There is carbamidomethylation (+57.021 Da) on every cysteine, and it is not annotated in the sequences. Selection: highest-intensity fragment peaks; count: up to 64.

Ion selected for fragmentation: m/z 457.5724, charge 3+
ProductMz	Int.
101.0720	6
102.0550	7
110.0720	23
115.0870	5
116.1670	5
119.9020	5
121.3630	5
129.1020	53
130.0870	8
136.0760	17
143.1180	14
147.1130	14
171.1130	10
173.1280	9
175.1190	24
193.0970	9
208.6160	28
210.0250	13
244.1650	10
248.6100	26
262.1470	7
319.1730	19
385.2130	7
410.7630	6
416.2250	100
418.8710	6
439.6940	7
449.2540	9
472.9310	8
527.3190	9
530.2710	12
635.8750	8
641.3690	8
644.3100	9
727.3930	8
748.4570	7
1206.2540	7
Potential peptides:
- VAKDIAENNPGSR | 0.99
Molecular formula: C56H95N19O21
Theoretical neutral mass: 1369.6950 Da
Precursor mass error: +0.3 ppm
Backbone bonds with an ion: 7 of 12
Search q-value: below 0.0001
Order not fixed by the main ion series: V1-A2, K3-I5, A6-E7, G11-S12
Matched peaks:
mz,ion
175.1190,y1
319.1730,y3
416.2250,y4
208.6160,y4(2+)
530.2710,y5
644.3100,y6
171.1130,b2
527.3190,b5
727.3930,b7
143.1180,a2
102.0550,imm. E

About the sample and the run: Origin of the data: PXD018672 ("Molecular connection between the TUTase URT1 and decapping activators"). The sample originates from Arabidopsis thaliana. Digestion: trypsin.